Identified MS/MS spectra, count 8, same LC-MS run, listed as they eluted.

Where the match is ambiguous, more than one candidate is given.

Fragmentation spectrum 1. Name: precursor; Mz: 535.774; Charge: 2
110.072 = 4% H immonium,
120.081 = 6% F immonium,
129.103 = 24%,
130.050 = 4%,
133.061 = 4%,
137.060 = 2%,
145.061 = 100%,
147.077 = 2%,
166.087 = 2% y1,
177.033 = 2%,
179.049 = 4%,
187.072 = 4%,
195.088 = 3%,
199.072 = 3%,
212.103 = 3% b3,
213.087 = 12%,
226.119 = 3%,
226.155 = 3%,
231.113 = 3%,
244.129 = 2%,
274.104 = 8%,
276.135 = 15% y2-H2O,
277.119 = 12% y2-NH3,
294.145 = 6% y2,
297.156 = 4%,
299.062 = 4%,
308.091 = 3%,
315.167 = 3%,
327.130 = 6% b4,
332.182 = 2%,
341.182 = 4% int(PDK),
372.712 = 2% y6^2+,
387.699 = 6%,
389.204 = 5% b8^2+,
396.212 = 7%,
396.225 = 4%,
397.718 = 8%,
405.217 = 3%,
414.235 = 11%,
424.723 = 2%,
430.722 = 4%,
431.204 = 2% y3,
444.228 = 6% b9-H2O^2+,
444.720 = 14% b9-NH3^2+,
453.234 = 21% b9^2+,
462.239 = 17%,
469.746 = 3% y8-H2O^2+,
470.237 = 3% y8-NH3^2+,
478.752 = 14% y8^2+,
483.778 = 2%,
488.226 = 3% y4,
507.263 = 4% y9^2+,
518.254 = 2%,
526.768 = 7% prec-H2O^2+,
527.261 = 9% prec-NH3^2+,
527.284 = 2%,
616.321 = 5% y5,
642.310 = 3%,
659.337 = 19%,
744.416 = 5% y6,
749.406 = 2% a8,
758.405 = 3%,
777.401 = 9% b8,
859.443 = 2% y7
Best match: GGPDKKGHQF
Assignment confidence: 99%
Alternative assignments: none
Molecular formula: C47H71N15O14
Explained intensity: 38%
Species: Mus musculus

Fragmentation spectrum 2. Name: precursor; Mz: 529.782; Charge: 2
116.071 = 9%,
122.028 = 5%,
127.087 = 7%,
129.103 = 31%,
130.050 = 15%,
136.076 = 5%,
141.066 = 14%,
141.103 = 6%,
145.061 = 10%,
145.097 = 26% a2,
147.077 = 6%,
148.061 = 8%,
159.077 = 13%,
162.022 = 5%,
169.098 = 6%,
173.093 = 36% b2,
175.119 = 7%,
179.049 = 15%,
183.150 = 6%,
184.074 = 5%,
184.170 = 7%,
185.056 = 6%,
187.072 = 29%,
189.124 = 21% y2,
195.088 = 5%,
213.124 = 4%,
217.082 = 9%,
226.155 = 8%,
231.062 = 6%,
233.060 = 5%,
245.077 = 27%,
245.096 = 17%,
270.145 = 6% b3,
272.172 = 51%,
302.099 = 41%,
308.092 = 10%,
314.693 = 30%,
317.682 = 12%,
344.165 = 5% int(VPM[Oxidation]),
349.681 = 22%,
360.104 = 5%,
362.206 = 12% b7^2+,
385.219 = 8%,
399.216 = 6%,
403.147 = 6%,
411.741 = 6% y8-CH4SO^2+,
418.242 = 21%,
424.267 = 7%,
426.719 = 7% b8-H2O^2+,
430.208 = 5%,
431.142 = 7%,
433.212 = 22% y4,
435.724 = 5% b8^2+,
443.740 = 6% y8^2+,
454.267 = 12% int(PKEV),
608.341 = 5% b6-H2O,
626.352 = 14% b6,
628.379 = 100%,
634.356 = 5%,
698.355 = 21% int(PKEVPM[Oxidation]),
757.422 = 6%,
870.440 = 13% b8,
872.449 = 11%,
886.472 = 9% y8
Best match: ATPKEVPM[Oxidation]VA
Assignment confidence: 98%
Alternative assignments: none
Molecular formula: C46H79N11O15S
Explained intensity: 26%
Species: Mus musculus

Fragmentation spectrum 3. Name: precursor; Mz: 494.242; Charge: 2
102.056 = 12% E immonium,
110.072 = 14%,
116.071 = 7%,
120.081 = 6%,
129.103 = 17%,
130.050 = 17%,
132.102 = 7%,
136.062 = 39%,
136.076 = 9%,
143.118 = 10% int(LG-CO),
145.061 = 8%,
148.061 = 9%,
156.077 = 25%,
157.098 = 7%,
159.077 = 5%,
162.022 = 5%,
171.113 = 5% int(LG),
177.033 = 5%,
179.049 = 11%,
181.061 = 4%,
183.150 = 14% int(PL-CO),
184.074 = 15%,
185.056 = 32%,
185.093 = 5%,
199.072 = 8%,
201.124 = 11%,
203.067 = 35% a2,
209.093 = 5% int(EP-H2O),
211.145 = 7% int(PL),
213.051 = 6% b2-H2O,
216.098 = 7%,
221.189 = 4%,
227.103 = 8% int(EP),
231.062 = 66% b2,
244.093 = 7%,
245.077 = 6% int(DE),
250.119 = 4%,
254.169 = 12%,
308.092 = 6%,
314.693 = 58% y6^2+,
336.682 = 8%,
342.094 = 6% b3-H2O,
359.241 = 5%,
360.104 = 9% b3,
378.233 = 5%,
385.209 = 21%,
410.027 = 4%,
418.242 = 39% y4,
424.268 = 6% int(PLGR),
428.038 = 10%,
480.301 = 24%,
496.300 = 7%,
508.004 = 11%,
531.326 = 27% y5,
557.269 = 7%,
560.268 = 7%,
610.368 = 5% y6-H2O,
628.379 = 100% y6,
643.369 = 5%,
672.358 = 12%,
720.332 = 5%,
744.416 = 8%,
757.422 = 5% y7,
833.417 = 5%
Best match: DDEPLGRVS
Assignment confidence: 99%
Alternative assignments: none
Molecular formula: C40H66N12O17
Explained intensity: 49%
Species: Mus musculus

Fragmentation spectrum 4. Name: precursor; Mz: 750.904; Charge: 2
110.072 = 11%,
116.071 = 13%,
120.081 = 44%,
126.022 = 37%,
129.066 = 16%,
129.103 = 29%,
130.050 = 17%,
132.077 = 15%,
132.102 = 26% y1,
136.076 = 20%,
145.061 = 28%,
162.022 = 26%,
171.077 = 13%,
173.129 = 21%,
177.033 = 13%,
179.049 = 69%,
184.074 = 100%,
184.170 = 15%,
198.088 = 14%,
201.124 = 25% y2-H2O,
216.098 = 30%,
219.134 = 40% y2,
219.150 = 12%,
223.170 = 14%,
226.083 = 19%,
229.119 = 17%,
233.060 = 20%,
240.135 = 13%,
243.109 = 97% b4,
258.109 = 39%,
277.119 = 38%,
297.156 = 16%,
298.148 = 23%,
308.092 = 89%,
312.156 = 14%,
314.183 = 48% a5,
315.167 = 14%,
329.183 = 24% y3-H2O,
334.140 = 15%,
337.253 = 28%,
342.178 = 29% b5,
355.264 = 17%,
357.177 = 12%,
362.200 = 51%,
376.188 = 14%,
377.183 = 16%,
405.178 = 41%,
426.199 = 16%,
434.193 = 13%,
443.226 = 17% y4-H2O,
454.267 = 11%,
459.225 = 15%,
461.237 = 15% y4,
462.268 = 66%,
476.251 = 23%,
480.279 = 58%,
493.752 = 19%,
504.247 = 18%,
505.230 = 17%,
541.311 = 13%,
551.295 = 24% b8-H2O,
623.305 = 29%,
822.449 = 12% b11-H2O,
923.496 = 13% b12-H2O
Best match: GGAGVGGITAVTVNQSL
Assignment confidence: 90%
Alternative assignments: none
Molecular formula: C63H109N19O23
Explained intensity: 22%
Species: Mus musculus

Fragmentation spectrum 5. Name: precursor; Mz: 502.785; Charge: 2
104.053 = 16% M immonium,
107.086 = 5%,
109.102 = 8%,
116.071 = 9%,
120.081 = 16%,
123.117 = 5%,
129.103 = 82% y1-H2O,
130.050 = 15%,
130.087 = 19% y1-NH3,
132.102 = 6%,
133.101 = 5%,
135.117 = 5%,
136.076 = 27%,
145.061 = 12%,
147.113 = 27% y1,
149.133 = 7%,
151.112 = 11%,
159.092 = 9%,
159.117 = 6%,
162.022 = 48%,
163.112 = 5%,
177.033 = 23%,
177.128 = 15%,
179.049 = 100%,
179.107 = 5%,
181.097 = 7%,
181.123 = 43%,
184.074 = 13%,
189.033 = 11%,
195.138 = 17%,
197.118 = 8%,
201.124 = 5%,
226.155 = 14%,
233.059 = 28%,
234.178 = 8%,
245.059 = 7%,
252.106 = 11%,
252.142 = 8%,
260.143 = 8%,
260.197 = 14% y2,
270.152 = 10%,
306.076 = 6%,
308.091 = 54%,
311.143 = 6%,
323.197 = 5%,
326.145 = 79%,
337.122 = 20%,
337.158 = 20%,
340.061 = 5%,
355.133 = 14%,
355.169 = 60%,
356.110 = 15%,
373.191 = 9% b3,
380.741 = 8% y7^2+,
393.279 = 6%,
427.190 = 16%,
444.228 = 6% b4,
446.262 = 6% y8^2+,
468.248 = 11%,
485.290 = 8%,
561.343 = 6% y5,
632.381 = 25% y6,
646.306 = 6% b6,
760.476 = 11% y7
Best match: [Acetyl]-AMKAVCVLK
Assignment confidence: 90%
Alternative assignments: none
Molecular formula: C44H81N11O11S2
Explained intensity: 21%
Species: Mus musculus

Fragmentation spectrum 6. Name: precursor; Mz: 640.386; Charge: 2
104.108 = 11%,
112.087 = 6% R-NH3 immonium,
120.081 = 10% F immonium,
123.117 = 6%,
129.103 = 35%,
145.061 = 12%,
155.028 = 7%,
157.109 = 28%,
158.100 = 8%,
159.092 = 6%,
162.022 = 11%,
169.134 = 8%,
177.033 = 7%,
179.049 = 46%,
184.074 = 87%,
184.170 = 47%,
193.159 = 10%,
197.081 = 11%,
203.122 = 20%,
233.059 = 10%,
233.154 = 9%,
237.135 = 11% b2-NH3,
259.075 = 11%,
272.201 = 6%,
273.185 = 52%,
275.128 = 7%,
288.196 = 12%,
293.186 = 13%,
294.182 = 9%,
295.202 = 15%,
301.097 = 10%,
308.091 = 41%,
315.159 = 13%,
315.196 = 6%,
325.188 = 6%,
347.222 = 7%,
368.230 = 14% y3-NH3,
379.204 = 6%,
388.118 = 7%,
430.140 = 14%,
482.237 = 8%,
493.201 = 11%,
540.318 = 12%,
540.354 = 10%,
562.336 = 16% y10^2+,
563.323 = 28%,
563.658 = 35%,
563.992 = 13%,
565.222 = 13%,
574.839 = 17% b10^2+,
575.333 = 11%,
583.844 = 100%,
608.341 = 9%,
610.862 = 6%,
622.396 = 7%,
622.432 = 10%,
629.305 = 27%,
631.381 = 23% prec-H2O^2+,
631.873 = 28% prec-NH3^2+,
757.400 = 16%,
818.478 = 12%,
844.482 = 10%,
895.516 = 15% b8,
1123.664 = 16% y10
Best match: RPPLGFLNPRL
Assignment confidence: 90%
Alternative assignments: none
Molecular formula: C60H98N18O13
Explained intensity: 14%

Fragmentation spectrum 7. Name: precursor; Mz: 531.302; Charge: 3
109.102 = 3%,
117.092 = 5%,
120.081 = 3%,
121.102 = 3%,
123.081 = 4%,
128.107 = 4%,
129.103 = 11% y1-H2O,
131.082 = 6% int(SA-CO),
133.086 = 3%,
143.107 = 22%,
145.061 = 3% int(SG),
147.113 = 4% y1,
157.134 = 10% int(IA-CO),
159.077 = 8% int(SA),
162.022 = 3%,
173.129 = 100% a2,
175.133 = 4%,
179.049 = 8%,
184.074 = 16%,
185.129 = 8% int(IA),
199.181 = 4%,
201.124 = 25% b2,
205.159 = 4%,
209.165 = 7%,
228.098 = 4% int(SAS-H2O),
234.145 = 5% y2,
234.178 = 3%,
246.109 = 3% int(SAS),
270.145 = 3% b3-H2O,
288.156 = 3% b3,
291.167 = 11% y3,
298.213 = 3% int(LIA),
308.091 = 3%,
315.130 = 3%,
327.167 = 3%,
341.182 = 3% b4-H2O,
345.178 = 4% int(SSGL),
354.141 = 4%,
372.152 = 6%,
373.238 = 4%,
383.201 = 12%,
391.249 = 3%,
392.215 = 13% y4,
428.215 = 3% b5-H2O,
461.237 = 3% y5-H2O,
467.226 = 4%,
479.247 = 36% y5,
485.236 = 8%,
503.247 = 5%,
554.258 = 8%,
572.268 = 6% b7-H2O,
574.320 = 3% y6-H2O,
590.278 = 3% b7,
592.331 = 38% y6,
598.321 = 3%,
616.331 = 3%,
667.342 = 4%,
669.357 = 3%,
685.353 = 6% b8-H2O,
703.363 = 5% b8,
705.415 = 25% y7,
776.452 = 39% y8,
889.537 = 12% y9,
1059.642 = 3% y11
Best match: SISASSGLIALLSTGSK
Assignment confidence: 99%
Alternative assignments: none
Molecular formula: C68H122N18O25
Explained intensity: 70%
Species: Mus musculus

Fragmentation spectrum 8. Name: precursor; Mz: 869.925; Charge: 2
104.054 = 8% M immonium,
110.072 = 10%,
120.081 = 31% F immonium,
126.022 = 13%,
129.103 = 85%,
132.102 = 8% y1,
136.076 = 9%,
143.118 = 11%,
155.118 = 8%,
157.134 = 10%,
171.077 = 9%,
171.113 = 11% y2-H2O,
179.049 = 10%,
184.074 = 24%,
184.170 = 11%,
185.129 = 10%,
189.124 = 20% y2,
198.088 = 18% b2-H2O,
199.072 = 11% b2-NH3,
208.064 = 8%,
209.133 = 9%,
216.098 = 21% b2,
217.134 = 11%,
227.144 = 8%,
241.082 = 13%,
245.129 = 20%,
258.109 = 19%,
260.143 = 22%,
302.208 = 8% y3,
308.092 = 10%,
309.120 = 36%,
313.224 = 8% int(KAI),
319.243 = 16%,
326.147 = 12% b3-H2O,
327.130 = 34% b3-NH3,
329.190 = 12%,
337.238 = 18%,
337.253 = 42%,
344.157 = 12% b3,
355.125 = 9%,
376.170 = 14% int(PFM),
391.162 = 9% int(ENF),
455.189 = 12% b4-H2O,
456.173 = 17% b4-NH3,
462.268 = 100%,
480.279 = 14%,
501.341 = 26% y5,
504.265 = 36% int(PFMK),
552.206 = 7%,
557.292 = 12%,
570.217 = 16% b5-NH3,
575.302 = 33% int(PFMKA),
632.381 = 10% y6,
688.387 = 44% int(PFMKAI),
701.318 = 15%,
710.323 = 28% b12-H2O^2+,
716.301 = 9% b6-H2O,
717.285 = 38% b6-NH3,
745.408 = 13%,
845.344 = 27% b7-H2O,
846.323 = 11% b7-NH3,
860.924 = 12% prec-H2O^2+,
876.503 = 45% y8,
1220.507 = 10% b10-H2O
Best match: QSQENFEPFMKAIGL
Assignment confidence: 99%
Alternative assignments: none
Molecular formula: C78H119N19O24S
Explained intensity: 49%
Species: Mus musculus

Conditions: The sample was sourced from Mus musculus. Peptidome map of seven metabolically active mouse tissues (liver, muscle, ileum, brain, pancreas, epididymal and subcutaneous fat) from four diabetes-research mouse groups: leptin receptor-deficient db/db versus db/+ on C57BL/KS, and C57BL/6J on low-fat versus high-fat diet, with 12 animals per group. The data were used to train a machine learning model that ranks candidate bioactive peptides, some of which were then tested for function. Conditions of this sample: material: liver; strain: C57BL/KS; genotype: Lepr db/+; health: lean control; time: age 15 weeks. The workflow contained no protease digestion step. These are HCD spectra.